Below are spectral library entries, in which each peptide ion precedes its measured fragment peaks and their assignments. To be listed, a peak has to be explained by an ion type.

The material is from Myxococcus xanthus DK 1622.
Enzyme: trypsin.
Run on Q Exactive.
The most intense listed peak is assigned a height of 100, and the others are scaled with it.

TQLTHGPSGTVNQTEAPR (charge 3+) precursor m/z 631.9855
141.066	7	int. GT-18
159.077	7	int. GT
175.119	64	y1
201.087	16	int. EA
212.103	16	b2-18
213.088	7	b2-17
230.113	77	b2
239.113	18	int. TH
240.135	7	int. GTV-18
243.109	16	int. NQ
255.145	10	y2-17
258.145	10	int. GTV
272.172	33	y2
342.178	7	y6-18^2
343.207	53	y3
472.252	54	y4
481.740	24	b10-18^2
573.299	100	y5
638.325	8	b6
684.334	9	y6-17
701.356	40	y6
798.378	8	y7-17
815.400	92	y7
832.929	7	y16^2
861.418	7	b9-18
914.476	10	y8
962.473	31	b10-18
980.484	28	b10
1193.591	7	b12
1313.652	18	y13
Probability: 0.99

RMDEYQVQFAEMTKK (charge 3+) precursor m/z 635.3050
136.076	77	Imm-Y
147.113	13	y1
191.118	5	int. FA-28
201.087	8	int. AE
212.139	5	int. TK-18
219.113	5	int. FA
228.134	15	int. QV
230.150	20	int. TK
275.208	15	y2
292.129	9	int. YQ
376.256	14	y3
403.174	17	b3
412.171	8	b6^2
427.727	5	y7^2
482.751	15	y8-18^2
483.245	13	y8-17^2
507.295	18	y4
532.219	79	b4
667.283	10	a5
695.282	73	b5
707.376	39	y6
795.344	15	a6
823.340	100	b6
854.443	60	y7
894.412	23	a7
922.409	28	b7
964.492	7	y8-18
965.476	30	y8-17
982.500	25	y8
1050.466	15	b8
1081.569	14	y9
Probability: 0.99

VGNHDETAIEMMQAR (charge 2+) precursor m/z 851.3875
175.119	23	y1
224.113	7	int. NH-28
246.156	10	y2
252.110	12	int. NH
253.093	21	int. HD
309.129	3	int. GNH
367.134	3	int. NHD
374.213	16	y3
380.204	49	a4
382.135	4	int. HDE
408.198	29	b4
424.156	7	int. GNHD
506.199	10	b5-17
523.226	50	b5
624.273	4	a6
634.254	3	b6-18
635.242	8	b6-17
636.296	34	y5
652.268	24	b6
707.312	9	y12-18^2
716.321	69	y12^2
735.305	9	b7-18
753.319	11	b7
755.824	3	b14-17^2
764.829	6	y13-17^2
765.337	56	y6
773.342	22	y13^2
793.346	8	y14-17^2
801.851	21	y14^2
806.338	10	b8-18
807.334	15	b8-17
824.355	18	b8
842.380	35	prec-18^2
842.875	61	prec-17^2
878.422	46	y7
937.430	11	b9
949.459	56	y8
1050.506	67	y9
1066.488	15	b10
1161.531	7	y10-18
1179.550	75	y10
1197.516	7	b11
1276.562	4	y11-18
1294.578	100	y11
1431.626	8	y12
Probability: 0.99